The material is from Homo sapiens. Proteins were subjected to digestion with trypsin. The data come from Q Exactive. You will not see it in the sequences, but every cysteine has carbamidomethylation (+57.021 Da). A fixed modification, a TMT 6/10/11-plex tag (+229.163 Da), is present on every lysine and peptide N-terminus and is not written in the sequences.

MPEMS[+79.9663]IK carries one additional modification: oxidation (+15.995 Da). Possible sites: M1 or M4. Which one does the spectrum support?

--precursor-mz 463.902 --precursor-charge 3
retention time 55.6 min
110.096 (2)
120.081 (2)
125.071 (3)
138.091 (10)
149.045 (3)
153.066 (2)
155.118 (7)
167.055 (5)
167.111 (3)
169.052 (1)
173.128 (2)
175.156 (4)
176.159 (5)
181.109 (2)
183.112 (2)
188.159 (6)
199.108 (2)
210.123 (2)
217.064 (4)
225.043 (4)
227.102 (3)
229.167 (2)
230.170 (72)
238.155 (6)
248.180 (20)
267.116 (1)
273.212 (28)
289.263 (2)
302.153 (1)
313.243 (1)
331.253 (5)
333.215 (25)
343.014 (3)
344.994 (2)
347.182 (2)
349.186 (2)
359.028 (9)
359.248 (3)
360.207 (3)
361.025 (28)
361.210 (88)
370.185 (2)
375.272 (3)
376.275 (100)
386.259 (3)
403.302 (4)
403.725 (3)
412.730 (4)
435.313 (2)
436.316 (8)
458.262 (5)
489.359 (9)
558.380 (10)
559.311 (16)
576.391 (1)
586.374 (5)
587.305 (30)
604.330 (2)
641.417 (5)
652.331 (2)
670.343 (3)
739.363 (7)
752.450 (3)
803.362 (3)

The site is M4: MPEM[+15.9949]S[+79.9663]IK. b1 at 361.210 and b3 at 587.305 can be matched with the modification on M4, but not with it on M1.

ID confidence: almost certain
Peak labels: 199.108 [PE-CO internal] | 227.102 [PE internal] | 230.170 [intact tag] | 333.215 [a1] | 359.248 [y1-NH3] | 361.210 [b1] | 376.275 [y1] | 458.262 [b2] | 489.359 [y2] | 558.380 [y3-H3PO4] | 559.311 [a3] | 587.305 [b3] | 670.343 [b4-CH4SO] | 803.362 [b5-H3PO4]